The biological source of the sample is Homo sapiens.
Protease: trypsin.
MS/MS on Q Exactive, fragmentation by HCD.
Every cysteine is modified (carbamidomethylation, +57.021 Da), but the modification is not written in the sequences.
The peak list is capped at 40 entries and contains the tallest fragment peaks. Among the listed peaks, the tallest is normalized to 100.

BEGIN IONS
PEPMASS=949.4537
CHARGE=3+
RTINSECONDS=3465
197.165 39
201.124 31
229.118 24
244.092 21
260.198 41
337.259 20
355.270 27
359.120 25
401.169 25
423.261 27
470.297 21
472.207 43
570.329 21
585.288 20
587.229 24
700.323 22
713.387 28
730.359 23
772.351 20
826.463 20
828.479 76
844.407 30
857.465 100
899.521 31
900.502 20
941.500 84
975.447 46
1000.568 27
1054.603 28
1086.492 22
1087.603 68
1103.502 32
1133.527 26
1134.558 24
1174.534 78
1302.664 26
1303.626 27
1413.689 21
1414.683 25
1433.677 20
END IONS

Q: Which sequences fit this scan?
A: KLLDAGDLDIEDDMKAQMNCFYLK - 99%

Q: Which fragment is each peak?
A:
ion	m/z
int LD-CO	201.12
int LD	229.12
int DAG	244.09
y2	260.20
b3-H2O	337.26
b3	355.27
int DAGD	359.12
int GDLD	401.17
y3	423.26
b4	470.30
y4	570.33
b7	713.39
y5	730.36
b8	826.46
y6	844.41
b9	941.50
y7	975.45
y8-NH3	1086.49
y8	1103.50
y9	1174.53
b13	1413.69
b13 isotope	1414.68
y11	1433.68